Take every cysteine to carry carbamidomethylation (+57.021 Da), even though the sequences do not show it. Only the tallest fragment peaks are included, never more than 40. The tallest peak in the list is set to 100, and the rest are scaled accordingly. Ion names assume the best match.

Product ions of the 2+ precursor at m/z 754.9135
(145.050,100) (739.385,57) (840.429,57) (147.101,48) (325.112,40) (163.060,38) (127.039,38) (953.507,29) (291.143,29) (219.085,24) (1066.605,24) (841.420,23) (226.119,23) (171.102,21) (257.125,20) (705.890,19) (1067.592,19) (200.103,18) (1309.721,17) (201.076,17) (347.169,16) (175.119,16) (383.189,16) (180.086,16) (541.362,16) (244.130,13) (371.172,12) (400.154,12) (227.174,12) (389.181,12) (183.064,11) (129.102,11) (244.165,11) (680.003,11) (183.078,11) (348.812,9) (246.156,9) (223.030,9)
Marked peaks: y1 +R 175.119 | y2 +A 246.156 | y7 739.385 | y8 +T 840.429 | y10 +LL 1066.605 | y13 +GSV 1309.721 | b2 +AQ 200.103 | b3 +G 257.125 | b2-NH3 183.078 | internal GSV-H2O 226.119 | internal GSV 244.130
Best candidate: AQGSVLLTPSHATAR
Match confidence: 99%
Calculated monoisotopic mass: 1507.8107 Da | Bond coverage: 7 of 14 | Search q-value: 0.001

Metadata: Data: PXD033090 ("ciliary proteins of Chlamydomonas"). The biological material was derived from Chlamydomonas reinhardtii. Sample details: strain: 21gr (CC-1690, mt+); genotype: wild type; material: cilia. The proteins underwent trypsin digestion. Data were collected with HCD fragmentation on Q Exactive HF.